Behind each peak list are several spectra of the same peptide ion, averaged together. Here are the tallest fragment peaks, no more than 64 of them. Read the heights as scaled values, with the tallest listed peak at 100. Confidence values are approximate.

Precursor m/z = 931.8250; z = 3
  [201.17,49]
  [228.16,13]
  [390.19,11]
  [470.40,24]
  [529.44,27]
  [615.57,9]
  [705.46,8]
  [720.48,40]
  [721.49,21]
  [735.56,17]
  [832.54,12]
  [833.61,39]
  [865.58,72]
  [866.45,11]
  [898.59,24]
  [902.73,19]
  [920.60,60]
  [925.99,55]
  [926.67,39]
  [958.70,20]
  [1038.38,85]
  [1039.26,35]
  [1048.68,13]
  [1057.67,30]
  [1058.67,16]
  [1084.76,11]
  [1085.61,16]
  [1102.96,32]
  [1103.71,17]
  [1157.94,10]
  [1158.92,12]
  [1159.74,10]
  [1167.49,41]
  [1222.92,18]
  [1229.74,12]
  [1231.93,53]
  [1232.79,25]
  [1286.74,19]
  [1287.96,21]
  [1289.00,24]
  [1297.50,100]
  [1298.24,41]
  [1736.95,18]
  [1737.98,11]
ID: TVMEEEPLRPLVLGGDHSISYPVVR
Conf.: 0.99
Other possibilities: none found
Formula: C124H201N33O38S; Matched intensity: 72%; Order not shown by the fragments: P7-R9, P10-L13, G15-D16, S20-Y21, P22-R25
Fragment annotation:
  [201.17,49] (b2)
  [228.16,13] (none)
  [390.19,11] (none)
  [470.40,24] (y4)
  [529.44,27] (y9^2)
  [615.57,9] (y11^2)
  [705.46,8] (none)
  [720.48,40] (y6)
  [721.49,21] (y6 isotope)
  [735.56,17] (y20^3)
  [832.54,12] (none)
  [833.61,39] (y7)
  [865.58,72] (y23^3)
  [866.45,11] (none)
  [898.59,24] (y24^3)
  [902.73,19] (none)
  [920.60,60] (y8)
  [925.99,55] (prec-H2O^3)
  [926.67,39] (none)
  [958.70,20] (none)
  [1038.38,85] (y19^2)
  [1039.26,35] (none)
  [1048.68,13] (none)
  [1057.67,30] (y9)
  [1058.67,16] (y9 isotope)
  [1084.76,11] (none)
  [1085.61,16] (b9)
  [1102.96,32] (y20^2)
  [1103.71,17] (none)
  [1157.94,10] (none)
  [1158.92,12] (none)
  [1159.74,10] (none)
  [1167.49,41] (y21^2)
  [1222.92,18] (y22-H2O^2)
  [1229.74,12] (y11)
  [1231.93,53] (y22^2)
  [1232.79,25] (none)
  [1286.74,19] (y12)
  [1287.96,21] (none)
  [1289.00,24] (none)
  [1297.50,100] (y23^2)
  [1298.24,41] (none)
  [1736.95,18] (b16)
  [1737.98,11] (b16 isotope)

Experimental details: The specimen is from Zea mays. The data were collected using HCD fragmentation. Fragment m/z values are accurate only to about 0.5.